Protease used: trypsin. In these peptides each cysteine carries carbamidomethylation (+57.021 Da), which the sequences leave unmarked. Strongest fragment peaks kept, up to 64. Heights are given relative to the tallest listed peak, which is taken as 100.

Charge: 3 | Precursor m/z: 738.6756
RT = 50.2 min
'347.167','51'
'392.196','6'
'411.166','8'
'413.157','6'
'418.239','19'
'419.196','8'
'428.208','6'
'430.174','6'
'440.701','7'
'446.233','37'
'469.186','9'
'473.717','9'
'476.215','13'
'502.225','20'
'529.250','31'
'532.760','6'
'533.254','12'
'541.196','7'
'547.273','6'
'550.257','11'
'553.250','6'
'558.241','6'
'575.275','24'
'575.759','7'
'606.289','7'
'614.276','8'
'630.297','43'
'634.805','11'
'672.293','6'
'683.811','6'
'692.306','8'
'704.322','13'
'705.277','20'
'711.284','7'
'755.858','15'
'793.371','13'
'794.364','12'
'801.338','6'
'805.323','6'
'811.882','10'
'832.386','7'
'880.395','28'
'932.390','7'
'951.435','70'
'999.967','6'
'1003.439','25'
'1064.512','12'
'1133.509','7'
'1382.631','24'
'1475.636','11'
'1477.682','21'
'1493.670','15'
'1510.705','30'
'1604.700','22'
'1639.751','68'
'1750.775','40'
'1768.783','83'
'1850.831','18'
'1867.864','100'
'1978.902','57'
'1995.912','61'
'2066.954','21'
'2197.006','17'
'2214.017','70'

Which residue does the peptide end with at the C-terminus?
Lysine, written K.

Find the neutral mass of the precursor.
2213.005 Da; that is (m/z − 1.00728) times 3.

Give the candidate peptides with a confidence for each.
FAQVEEQNGFIASYTHMGGK - 99%

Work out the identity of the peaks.
347.167 b3, 392.196 y4, 440.701 y8^2+, 446.233 b4, 476.215 y9^2+, 529.250 y5, 532.760 y10^2+, 575.275 b5, 606.289 y11^2+, 630.297 y6, 634.805 y12^2+, 704.322 b6, 755.858 y14^2+, 793.371 y7, 811.882 y15-NH3^2+, 832.386 b7, 880.395 y8, 951.435 y9, 1003.439 b9, 1064.512 y10, 1133.509 b10-NH3, 1382.631 y13, 1493.670 y14-NH3, 1510.705 y14, 1639.751 y15, 1750.775 y16-H2O, 1768.783 y16, 1850.831 y17-NH3, 1867.864 y17, 1978.902 y18-NH3, 1995.912 y18, 2066.954 y19, 2214.017 p